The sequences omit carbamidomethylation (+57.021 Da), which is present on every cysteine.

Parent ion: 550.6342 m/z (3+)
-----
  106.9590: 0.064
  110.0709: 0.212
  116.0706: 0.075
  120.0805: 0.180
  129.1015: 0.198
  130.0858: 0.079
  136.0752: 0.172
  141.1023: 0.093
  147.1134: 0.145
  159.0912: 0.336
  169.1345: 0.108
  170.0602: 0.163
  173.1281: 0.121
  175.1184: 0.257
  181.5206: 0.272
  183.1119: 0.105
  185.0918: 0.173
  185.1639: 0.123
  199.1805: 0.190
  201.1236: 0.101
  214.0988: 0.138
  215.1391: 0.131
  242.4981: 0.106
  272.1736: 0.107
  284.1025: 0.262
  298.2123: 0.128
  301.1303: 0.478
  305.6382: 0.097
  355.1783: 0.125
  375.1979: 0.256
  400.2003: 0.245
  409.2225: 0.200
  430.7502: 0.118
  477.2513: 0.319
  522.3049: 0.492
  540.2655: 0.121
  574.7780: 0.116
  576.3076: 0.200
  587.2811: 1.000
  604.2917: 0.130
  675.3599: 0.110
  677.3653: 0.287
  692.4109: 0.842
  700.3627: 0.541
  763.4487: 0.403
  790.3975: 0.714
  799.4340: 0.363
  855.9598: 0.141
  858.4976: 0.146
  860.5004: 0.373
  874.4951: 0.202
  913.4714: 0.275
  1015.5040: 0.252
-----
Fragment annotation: 175.1184 is y1 +R; 409.2225 is y3 +YA; 522.3049 is y4 +L; 692.4109 is y6 +GI; 763.4487 is y7 +A; 860.5004 is y8 +P; 430.7502 is y8^2; 576.3076 is b6; 675.3599 is b7 +V; 790.3975 is b8 +D; 1015.5040 is b11 +PAG; 136.0752 is imm. Y
Plausible peptides:
  KSATSTVDPAGILYAR: secure
Chemical formula: C72H120N20O24
Cleavages seen: 9 of 15
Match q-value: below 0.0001
Neutral mass: 1648.881 Da
Residues whose order the peaks leave open: K1-T6, Y14-A15
Probable co-eluting peptide: WNVLPDAER (2+), giving 301.1303 is b2; 375.1979 is y3; 400.2003 is b3; 587.2811 is y5; 700.3627 is y6; 799.4340 is y7; 913.4714 is y8

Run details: Sample from Toxoplasma gondii ME49. Recorded for this sample: strain: ME49; extract: in-gel tryptic digest. Digestion of the proteins employed trypsin. MS used: Orbitrap Eclipse.